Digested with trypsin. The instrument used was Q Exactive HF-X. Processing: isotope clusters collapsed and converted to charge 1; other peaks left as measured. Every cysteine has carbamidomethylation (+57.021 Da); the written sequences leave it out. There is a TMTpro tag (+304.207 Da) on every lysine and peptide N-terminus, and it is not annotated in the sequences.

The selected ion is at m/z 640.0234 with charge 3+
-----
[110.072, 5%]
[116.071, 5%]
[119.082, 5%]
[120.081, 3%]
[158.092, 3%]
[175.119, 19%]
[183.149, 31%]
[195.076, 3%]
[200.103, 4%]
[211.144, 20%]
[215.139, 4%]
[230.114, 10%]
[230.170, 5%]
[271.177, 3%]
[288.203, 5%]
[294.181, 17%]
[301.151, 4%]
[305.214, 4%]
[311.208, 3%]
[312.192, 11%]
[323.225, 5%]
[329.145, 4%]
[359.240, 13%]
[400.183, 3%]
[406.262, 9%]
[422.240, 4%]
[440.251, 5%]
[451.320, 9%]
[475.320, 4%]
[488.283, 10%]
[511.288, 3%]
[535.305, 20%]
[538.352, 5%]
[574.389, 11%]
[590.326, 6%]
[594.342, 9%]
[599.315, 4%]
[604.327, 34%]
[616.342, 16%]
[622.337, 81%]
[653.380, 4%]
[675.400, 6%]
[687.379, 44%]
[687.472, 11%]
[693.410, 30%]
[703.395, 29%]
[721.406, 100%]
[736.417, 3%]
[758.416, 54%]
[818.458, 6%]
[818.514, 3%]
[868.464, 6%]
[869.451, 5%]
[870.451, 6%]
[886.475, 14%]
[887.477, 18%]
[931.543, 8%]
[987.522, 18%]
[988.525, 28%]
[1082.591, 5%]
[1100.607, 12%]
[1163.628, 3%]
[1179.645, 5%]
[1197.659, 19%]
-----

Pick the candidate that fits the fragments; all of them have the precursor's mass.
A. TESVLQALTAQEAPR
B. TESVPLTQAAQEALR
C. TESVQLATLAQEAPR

(B)
For the b and y ions, the match counts are 6 for A, 17 for B and 6 for C.

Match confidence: 0.99
Labelled peaks:
158.092 y1-17
175.119 y1
183.149 PL-28 internal
200.103 QA internal
211.144 PL internal
215.139 LT internal
230.114 TQ internal
271.177 y2-17
288.203 y2
294.181 PLT-18 internal
301.151 TQA internal
305.214 tag ion
312.192 PLT internal
329.145 AQE internal
359.240 y3
400.183 AAQE internal
406.262 b1
440.251 PLTQ internal
488.283 y4
511.288 PLTQA internal
535.305 b2
590.326 y11-18(2+)
594.342 a3
599.315 y5-17
604.327 b3-18
616.342 y5
622.337 b3
687.379 y6
693.410 a4
703.395 b4-18
721.406 b4
758.416 y7
818.458 b5
868.464 y8-18
869.451 y8-17
886.475 y8
931.543 b6
987.522 y9
1082.591 y10-18
1100.607 y10
1179.645 y11-18
1197.659 y11